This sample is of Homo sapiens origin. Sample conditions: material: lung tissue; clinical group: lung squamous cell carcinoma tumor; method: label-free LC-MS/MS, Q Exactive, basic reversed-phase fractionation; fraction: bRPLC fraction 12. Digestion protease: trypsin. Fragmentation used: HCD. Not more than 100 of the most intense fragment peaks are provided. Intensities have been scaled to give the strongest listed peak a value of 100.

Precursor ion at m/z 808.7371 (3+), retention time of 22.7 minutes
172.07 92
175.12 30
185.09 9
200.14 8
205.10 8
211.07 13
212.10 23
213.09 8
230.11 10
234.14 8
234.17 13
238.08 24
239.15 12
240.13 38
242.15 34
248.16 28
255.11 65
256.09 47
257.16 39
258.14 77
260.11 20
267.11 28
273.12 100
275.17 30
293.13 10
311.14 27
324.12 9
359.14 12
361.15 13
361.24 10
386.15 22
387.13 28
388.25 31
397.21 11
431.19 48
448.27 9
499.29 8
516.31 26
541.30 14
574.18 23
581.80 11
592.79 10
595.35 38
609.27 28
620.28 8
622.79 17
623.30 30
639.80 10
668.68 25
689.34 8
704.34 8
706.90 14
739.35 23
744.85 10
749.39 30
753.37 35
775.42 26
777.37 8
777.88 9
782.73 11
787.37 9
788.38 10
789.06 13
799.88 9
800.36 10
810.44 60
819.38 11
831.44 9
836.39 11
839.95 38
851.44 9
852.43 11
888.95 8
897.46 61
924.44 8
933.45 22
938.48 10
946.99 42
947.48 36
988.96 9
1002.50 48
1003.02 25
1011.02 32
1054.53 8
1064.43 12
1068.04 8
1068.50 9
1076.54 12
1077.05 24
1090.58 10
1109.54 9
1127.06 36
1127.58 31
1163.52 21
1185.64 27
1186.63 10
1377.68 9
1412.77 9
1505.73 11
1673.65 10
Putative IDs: {"[Carbamyl]-QTMQVDEHARPQTTLEQLQK": "very strong, 99%"}
Chemical formula: C100H166N32O36S | Theoretical neutral mass: 2423.1863 Da | Precursor mass error: +1.3 ppm | Bond coverage: 12 of 19 | From protein: 3-ketoacyl-CoA thiolase, mitochondrial (ACAA2, P42765) | Location: 215-234 | Organism: Homo sapiens | Observed mass: 2423.189 Da | Order not fixed by the main ion series: A9-R10, P11-E16, Q19-K20
Assigned peaks: 172.07 b1, 212.10 QT-18 internal, 230.11 QT internal, 242.15 QL internal, 255.11 b2-18, 256.09 b2-17, 257.16 y2-18, 258.14 y2-17, 260.11 MQ internal, 267.11 EH internal, 273.12 b2, 275.17 y2, 361.15 TMQ internal, 386.15 b3-18, 387.13 b3-17, 388.25 y3, 499.29 y4-17, 516.31 y4, 541.30 PQTTL internal, 620.28 b10(2+), 706.90 y12(2+), 775.42 y13(2+), 831.44 y14-17(2+), 839.95 y14(2+), 888.95 y15-17(2+), 897.46 y15(2+), 938.48 y16-17(2+), 946.99 y16(2+), 1002.50 y17-17(2+), 1011.02 y17(2+), 1068.04 y18-17(2+), 1076.54 y18(2+), 1127.06 y19(2+), 1185.64 y10, 1412.77 y12